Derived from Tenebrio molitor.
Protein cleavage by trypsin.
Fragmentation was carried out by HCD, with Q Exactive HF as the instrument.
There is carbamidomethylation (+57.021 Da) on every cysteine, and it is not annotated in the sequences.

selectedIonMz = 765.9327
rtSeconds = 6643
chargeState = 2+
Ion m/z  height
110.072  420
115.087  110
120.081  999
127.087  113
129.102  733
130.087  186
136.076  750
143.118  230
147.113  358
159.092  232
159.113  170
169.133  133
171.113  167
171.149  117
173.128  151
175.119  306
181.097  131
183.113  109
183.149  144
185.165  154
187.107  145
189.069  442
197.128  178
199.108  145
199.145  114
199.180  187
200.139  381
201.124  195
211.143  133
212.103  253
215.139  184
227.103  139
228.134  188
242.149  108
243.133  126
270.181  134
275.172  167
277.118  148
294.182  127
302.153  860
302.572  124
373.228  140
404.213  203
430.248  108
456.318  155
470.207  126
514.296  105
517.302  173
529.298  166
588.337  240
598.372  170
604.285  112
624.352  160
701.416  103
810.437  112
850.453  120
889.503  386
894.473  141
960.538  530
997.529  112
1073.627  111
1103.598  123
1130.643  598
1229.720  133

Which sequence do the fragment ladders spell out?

From precursor m/z 765.9327 and charge 2+, the neutral mass comes to 1529.851 Da.

The y-ion series, read from the C-terminus, with a start of 19.018 (water plus a proton):
y1 147.113: +128.095 = K
y 275.172: +128.059 = a gap that may be Q, or A + G (this step gives no order)
y 404.213: +129.041 = E
y 517.302: +113.089 = L/I
y 588.337: +71.035 = A
y 701.416: +113.079 = L/I
y 889.503: +188.087 = a gap that may be S + T (this step gives no order)
y 960.538: +71.035 = A
y 1073.627: +113.089 = L/I
y 1130.643: +57.016 = G
y 1229.720: +99.077 = V
Delta (MH+ - last y): 301.14 = unidentified residues

The b series goes from the N-terminus, and its starting value is a proton (1.007):
b2 189.069: +188.062 = a gap that may be G + M, or S + T (this step gives no order)
b3 302.153: +113.084 = L/I

Combined: [gap 188.062]LVGLA[gap 188.087]LALE[gap 128.059]K. These steps give only the mass of each gap. Each L may be isoleucine.

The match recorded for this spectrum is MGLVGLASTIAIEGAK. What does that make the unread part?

188.062 Da is MG, whose residues add up to 188.062.
188.087 Da is ST, whose residues add up to 188.080.
128.059 Da is GA, whose residues add up to 128.059.
Total: 1529.849 Da calculated, 1529.851 Da from the precursor.

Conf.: 0.99
Marked peaks: 129.102 y1-H2O, 130.087 y1-NH3, 147.113 y1, 189.069 b2, 200.139 y2-H2O, 201.124 y2-NH3, 242.149 int GLA, 270.181 int GLV, 275.172 y3, 302.153 b3, 404.213 y4, 517.302 y5, 588.337 y6, 624.352 b7-H2O, 701.416 y7, 889.503 y9, 960.538 y10, 1073.627 y11, 1130.643 y12, 1229.720 y13